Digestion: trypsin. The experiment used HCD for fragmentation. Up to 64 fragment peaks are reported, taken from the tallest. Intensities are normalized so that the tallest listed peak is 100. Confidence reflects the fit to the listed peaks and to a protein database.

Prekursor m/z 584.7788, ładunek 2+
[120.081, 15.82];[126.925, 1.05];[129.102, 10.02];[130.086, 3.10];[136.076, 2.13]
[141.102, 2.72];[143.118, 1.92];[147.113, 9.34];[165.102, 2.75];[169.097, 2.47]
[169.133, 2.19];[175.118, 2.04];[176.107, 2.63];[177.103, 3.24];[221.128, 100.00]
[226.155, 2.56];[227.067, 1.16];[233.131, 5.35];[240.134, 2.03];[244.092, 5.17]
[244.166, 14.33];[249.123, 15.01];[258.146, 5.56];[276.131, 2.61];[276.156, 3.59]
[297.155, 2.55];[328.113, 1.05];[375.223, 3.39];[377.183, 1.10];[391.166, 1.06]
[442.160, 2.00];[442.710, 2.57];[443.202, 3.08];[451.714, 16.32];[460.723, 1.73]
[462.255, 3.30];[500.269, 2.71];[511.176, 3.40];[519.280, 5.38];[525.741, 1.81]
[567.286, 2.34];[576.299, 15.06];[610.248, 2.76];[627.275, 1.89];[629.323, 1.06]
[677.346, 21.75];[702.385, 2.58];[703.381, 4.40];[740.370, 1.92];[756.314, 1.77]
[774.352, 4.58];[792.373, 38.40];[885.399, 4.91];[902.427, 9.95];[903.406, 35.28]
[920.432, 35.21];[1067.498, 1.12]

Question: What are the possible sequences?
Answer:
#1 TFQDTGGSVEK | 99%

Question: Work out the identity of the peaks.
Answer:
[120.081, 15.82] [imm. F];[126.925, 1.05] [?];[129.102, 10.02] [y1-H2O];[130.086, 3.10] [y1-NH3];[136.076, 2.13] [?]
[141.102, 2.72] [?];[143.118, 1.92] [?];[147.113, 9.34] [y1];[165.102, 2.75] [?];[169.097, 2.47] [?]
[169.133, 2.19] [?];[175.118, 2.04] [?];[176.107, 2.63] [?];[177.103, 3.24] [?];[221.128, 100.00] [a2]
[226.155, 2.56] [?];[227.067, 1.16] [?];[233.131, 5.35] [?];[240.134, 2.03] [?];[244.092, 5.17] [QD internal]
[244.166, 14.33] [?];[249.123, 15.01] [b2];[258.146, 5.56] [y2-H2O];[276.131, 2.61] [?];[276.156, 3.59] [y2]
[297.155, 2.55] [?];[328.113, 1.05] [?];[375.223, 3.39] [y3];[377.183, 1.10] [b3];[391.166, 1.06] [?]
[442.160, 2.00] [?];[442.710, 2.57] [?];[443.202, 3.08] [?];[451.714, 16.32] [y9-H2O^2];[460.723, 1.73] [y9^2]
[462.255, 3.30] [y4];[500.269, 2.71] [?];[511.176, 3.40] [?];[519.280, 5.38] [y5];[525.741, 1.81] [y10-NH3^2]
[567.286, 2.34] [?];[576.299, 15.06] [y6];[610.248, 2.76] [?];[627.275, 1.89] [?];[629.323, 1.06] [?]
[677.346, 21.75] [y7];[702.385, 2.58] [?];[703.381, 4.40] [?];[740.370, 1.92] [?];[756.314, 1.77] [?]
[774.352, 4.58] [?];[792.373, 38.40] [y8];[885.399, 4.91] [?];[902.427, 9.95] [y9-H2O];[903.406, 35.28] [y9-NH3]
[920.432, 35.21] [y9];[1067.498, 1.12] [y10]

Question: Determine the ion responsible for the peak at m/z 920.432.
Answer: m/z 920.432 represents y9, namely the last 9 residues (QDTGGSVEK), charge 1+.

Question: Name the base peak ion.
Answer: The annotation at m/z 221.128 is a2, which stands for the first 2 residues (TF), charge 1+, minus CO.

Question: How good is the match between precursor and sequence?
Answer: Error in ppm: +1.9 (calculated m/z 584.7777).